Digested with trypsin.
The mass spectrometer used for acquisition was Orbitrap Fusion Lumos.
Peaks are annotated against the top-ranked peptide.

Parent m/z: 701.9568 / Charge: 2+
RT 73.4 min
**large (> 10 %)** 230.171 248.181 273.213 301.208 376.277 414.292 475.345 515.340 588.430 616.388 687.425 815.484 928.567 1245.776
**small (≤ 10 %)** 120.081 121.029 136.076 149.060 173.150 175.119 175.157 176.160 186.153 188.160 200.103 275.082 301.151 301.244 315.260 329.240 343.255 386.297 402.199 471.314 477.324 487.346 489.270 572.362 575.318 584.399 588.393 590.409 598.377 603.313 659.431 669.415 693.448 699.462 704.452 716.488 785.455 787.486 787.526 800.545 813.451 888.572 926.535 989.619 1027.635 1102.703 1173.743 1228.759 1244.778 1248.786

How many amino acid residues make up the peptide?
9 amino acid residues.

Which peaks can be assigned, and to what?
mz,ion
376.277,y1 +K(+229.16)
475.345,y2 +V
588.430,y3 +I
716.488,y4 +Q
787.526,y5 +A
888.572,y6 +T
989.619,y7 +T
1102.703,y8 +L
301.208,b1 +(+229.16)-A
414.292,b2 +L
515.340,b3 +T
616.388,b4 +T
687.425,b5 +A
815.484,b6 +Q
928.567,b7 +I
1027.635,b8 +V
699.462,y4-NH3
598.377,b4-H2O
669.415,b5-H2O
273.213,a1
386.297,a2
487.346,a3
588.393,a4
659.431,a5
787.486,a6
693.448,precursor-NH3(2+)
200.103,AQ internal
301.151,TAQ internal
402.199,TTAQ internal
230.171,cleaved tag

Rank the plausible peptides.
(+229.16)-ALTTAQIVK(+229.16)
ID confidence: firm, 99%

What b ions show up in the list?
b1, b2, b3, b4, b5, b6, b7 and b8.

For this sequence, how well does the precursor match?
m/z calculated: 701.9553. Resulting error: +2.1 ppm.